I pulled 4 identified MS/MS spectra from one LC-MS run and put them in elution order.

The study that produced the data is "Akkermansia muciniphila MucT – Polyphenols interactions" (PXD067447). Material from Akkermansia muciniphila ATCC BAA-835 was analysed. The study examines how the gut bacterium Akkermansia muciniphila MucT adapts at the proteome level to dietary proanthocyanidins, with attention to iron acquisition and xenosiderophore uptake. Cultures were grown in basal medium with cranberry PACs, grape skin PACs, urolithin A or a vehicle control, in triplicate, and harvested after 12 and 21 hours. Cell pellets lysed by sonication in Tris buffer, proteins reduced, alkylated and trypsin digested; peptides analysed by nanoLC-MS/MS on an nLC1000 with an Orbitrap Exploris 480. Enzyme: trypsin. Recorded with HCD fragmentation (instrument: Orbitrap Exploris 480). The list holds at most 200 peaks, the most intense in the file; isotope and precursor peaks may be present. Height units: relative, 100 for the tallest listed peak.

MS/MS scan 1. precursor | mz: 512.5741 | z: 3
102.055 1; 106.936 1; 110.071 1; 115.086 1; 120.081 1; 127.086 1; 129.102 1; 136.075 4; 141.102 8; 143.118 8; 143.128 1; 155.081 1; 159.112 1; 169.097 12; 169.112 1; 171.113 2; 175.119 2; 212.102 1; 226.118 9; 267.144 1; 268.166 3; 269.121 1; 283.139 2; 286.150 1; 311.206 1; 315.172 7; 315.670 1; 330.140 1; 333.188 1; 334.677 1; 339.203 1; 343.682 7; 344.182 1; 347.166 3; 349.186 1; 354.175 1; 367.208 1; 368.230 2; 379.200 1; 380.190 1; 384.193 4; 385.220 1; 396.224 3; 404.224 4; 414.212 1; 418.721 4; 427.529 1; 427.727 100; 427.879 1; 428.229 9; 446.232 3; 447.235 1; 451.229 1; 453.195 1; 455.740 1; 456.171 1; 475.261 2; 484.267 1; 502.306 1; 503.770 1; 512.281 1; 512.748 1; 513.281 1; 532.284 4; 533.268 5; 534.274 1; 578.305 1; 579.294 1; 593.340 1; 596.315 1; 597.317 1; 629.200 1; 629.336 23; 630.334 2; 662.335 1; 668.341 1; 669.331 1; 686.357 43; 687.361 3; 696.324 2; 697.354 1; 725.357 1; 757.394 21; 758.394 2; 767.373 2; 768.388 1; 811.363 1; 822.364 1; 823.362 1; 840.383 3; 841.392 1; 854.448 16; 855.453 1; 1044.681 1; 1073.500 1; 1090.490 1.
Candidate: ERVPNEDYSVGDR
Certainty: 90%
Assigned peaks:
102.055,a1
136.075,immonium Y
175.119,y1
269.121,b2-NH3
286.150,b2
330.140,y3-NH3
347.166,y3
354.175,b6-H2O 2+
367.208,b3-H2O
385.220,b3
446.232,y4
447.235,y4 isotope
533.268,y5
534.274,y5 isotope
578.305,b5-H2O
579.294,b5-NH3
596.315,b5
597.317,b5 isotope
696.324,y6
725.357,b6
811.363,y7
822.364,b7-H2O
823.362,b7-NH3
840.383,b7
841.392,b7 isotope
1090.490,b9
Probable second peptide in the scan: GLPAGPGAATGR (2+), giving b2 171.113, b3 268.166, y3 333.188, b4 339.203, b5 396.224, y4 404.224, y5 475.261, y6 532.284, y7 629.336, y8 686.357, y9 757.394, y10 854.448

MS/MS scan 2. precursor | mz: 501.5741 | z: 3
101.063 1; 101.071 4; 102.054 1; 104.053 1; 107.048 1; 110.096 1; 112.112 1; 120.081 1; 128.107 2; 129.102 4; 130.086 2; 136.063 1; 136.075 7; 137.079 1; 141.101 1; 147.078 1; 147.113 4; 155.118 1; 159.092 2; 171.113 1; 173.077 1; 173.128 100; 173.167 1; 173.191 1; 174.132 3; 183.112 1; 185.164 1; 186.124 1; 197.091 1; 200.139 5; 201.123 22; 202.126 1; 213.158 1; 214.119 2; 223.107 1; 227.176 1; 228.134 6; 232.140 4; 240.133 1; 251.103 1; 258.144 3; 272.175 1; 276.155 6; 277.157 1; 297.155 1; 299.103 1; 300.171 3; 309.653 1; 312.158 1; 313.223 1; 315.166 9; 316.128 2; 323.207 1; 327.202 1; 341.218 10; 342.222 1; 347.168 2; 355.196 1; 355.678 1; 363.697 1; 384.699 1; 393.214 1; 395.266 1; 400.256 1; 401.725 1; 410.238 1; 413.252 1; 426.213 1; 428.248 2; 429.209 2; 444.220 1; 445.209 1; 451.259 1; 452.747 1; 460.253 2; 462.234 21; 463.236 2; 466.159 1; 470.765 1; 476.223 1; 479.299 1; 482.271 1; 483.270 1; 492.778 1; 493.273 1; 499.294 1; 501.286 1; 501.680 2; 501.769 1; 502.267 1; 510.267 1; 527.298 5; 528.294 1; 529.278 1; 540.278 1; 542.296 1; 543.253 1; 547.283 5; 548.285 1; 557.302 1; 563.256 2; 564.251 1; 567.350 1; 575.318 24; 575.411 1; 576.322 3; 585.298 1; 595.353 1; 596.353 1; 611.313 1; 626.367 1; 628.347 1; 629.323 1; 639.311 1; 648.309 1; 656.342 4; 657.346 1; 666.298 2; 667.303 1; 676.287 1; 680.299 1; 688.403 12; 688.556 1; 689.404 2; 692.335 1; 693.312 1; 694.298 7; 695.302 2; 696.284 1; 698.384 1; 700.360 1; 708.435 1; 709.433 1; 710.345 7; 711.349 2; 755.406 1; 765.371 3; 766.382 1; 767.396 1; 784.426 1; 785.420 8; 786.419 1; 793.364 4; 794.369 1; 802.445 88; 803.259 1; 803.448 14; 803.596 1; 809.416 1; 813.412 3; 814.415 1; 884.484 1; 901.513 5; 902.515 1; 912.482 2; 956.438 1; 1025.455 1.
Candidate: GRFDSMVYSLDGR
Certainty: 90%
Assigned peaks:
104.053,immonium M
120.081,immonium F
136.075,immonium Y
137.079,immonium Y isotope
232.140,y2
347.168,y3
355.678,y6 2+
460.253,y4
476.223,b4
547.283,y5
548.285,y5 isotope
563.256,b5
666.298,a6
667.303,a6 isotope
676.287,b6-H2O
692.335,y6-H2O
694.298,b6
695.302,b6 isotope
710.345,y6
711.349,y6 isotope
765.371,a7
793.364,b7
794.369,b7 isotope
809.416,y7
1025.455,b9-H2O
Probable second peptide in the scan: TVNILWEK (2+), giving y1 147.113, b2 201.123, y2 276.155, b3 315.166, b4 428.248, y3 462.234, y4 575.318, y5 688.403, y6 802.445, y7 901.513

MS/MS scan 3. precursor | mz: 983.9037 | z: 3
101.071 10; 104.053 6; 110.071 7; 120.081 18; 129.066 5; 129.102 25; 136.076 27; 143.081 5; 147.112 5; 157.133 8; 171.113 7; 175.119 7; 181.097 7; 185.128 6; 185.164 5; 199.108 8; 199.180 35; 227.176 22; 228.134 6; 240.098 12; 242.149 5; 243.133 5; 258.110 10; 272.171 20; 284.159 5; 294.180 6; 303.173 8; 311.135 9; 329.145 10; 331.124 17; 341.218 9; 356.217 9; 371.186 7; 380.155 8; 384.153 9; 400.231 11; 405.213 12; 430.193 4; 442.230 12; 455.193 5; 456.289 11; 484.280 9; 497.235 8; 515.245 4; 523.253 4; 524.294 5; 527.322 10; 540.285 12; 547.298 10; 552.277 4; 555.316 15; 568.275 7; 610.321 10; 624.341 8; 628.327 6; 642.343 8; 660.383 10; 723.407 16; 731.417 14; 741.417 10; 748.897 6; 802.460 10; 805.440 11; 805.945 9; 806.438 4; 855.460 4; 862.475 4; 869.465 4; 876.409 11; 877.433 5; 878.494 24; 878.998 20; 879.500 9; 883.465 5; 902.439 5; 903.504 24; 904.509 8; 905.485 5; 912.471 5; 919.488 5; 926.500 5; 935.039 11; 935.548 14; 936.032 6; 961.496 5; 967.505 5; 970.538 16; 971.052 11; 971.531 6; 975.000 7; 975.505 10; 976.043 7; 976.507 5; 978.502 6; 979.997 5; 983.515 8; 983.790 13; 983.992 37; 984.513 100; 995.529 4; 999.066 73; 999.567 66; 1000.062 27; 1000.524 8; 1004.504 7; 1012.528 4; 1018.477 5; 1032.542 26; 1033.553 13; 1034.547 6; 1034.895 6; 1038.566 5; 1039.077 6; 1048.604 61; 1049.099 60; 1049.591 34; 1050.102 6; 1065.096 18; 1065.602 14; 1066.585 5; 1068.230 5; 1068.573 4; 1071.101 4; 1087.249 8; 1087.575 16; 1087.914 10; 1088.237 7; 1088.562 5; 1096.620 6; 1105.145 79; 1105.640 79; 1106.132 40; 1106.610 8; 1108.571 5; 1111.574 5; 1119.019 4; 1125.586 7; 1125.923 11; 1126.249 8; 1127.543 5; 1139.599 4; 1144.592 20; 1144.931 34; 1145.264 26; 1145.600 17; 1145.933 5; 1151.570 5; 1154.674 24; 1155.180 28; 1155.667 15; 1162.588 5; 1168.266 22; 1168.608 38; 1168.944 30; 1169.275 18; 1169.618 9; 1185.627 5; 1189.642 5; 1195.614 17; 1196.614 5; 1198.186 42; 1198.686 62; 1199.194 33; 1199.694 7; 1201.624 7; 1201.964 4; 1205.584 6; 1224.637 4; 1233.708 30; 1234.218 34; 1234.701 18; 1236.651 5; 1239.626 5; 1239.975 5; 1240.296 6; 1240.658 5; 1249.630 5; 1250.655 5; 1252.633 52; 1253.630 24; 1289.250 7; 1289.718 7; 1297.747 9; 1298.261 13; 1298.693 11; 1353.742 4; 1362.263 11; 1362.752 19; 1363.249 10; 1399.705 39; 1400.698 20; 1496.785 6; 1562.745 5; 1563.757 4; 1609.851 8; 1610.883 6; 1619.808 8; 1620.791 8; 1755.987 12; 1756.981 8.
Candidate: LIEQASVIVGALPYLQAYRDKTFLIK
Certainty: 90%
Assigned peaks:
101.071,immonium Q
120.081,immonium F
129.066,GA internal
129.102,y1-H2O
136.076,immonium Y
147.112,y1
199.180,a2
227.176,b2
228.134,VGA internal
240.098,EQ-H2O internal
242.149,LQ internal
243.133,IE internal
258.110,EQ internal
311.135,EQA-H2O internal
329.145,EQA internal
341.218,IVGA internal
356.217,b3
442.230,IEQA internal
484.280,b4
527.322,a5
555.316,b5
624.341,b6-H2O
642.343,b6
723.407,b7-H2O
741.417,b7
878.494,y14 2+
878.998,y14 2+ isotope
879.500,y14 2+ 2nd isotope
935.039,y15 2+
935.548,y15 2+ isotope
999.066,y17 2+
999.567,y17 2+ isotope
1000.062,y17 2+ 2nd isotope
1048.604,y18 2+
1049.099,y18 2+ isotope
1049.591,y18 2+ 2nd isotope
1050.102,y18 2+ 3rd isotope
1096.620,y19-NH3 2+
1105.145,y19 2+
1105.640,y19 2+ isotope
1106.132,y19 2+ 2nd isotope
1154.674,y20 2+
1155.180,y20 2+ isotope
1198.186,y21 2+
1198.686,y21 2+ isotope
1199.194,y21 2+ 2nd isotope
1199.694,y21 2+ 3rd isotope
1233.708,y22 2+
1234.218,y22 2+ isotope
1289.250,y23-NH3 2+
1297.747,y23 2+
1353.742,y24-NH3 2+
1362.263,y24 2+
1755.987,y14
1756.981,y14 isotope
Probable second peptide in the scan: ALYGYFGYETAALFQPR (2+), giving y1 175.119, b2 185.128, y2 272.171, y3 400.231, b4 405.213, y4 547.298, b5 568.275, y5 660.383, y6 731.417, y7 802.460, y8 903.504, y9 1032.542, y10 1195.614, y11 1252.633, y12 1399.705

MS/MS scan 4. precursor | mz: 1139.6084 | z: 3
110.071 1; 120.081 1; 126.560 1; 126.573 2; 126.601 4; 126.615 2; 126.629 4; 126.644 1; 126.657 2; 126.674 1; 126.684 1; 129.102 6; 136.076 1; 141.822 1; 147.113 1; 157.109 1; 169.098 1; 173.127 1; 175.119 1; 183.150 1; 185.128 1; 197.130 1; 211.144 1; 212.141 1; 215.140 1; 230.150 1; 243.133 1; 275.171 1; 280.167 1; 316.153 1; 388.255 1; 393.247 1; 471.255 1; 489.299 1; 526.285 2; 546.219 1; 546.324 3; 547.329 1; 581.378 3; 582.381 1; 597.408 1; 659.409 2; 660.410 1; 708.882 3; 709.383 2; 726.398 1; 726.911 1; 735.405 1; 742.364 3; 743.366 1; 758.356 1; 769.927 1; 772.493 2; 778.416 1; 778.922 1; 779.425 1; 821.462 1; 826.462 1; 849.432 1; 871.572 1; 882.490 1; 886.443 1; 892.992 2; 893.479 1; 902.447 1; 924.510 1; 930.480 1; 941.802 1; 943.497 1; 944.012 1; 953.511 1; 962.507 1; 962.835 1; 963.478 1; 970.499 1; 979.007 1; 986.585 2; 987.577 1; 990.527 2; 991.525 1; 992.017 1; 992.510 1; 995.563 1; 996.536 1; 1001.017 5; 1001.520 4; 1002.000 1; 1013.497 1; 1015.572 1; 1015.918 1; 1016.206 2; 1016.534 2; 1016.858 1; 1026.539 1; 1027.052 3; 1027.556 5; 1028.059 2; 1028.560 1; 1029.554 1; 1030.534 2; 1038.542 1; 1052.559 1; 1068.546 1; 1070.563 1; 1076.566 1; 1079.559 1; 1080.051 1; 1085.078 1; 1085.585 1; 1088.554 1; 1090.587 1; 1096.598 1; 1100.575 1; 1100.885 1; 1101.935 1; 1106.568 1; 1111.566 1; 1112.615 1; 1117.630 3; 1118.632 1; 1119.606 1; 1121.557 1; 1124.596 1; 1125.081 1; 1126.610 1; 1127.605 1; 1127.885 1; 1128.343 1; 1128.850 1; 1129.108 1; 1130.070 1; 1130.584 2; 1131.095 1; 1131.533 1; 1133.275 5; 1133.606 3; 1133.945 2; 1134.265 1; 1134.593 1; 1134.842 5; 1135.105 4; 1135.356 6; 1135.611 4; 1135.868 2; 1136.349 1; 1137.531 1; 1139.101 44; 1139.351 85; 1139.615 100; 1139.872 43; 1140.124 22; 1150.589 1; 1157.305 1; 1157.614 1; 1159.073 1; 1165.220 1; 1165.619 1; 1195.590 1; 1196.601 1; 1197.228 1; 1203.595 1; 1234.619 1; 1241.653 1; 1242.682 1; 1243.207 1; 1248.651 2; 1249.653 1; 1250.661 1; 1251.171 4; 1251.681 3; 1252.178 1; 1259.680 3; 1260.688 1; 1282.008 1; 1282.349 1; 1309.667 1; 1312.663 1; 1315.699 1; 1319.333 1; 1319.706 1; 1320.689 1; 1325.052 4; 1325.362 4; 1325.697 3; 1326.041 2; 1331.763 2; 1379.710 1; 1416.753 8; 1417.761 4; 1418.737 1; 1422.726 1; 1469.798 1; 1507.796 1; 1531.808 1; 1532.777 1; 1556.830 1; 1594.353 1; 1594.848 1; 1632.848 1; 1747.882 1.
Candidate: KTPGSPWKITYPLSLDTDPAMMDVLLGTLQK
Certainty: 90%
Assigned peaks:
129.102,y1-H2O
136.076,immonium Y
147.113,y1
212.141,b2-H2O
230.150,b2
275.171,y2
316.153,SLD internal
388.255,y3
471.255,b5
489.299,y4
526.285,PLSLD internal
546.324,y5
547.329,y5 isotope
659.409,y6
660.410,y6 isotope
708.882,y13 2+
709.383,y13 2+ isotope
726.398,b13-H2O 2+
726.911,b13-NH3 2+
735.405,b13 2+
769.927,b14-H2O 2+
772.493,y7
778.922,b14 2+
779.425,b14 2+ isotope
826.462,b15-H2O 2+
871.572,y8
882.490,b8
892.992,b16 2+
943.497,b17 2+
986.585,y9
992.017,b18-H2O 2+
992.510,b18-H2O 2+ isotope
995.563,b9
1001.017,b18 2+
1001.520,b18 2+ isotope
1070.563,y20-H2O 2+
1076.566,b20-NH3 2+
1079.559,y20 2+
1085.078,b20 2+
1085.585,b20 2+ isotope
1096.598,b10
1117.630,y10
1118.632,y10 isotope
1150.589,b21 2+
1241.653,b11-H2O
1248.651,y11
1249.653,y11 isotope
1259.680,b11
1260.688,b11 isotope
1319.706,y12
1379.710,b25 2+
1416.753,y13
1417.761,y13 isotope
1469.798,b13
1531.808,y14
1556.830,b14
1594.353,y29 2+
1594.848,y29 2+ isotope
1632.848,y15
1747.882,y16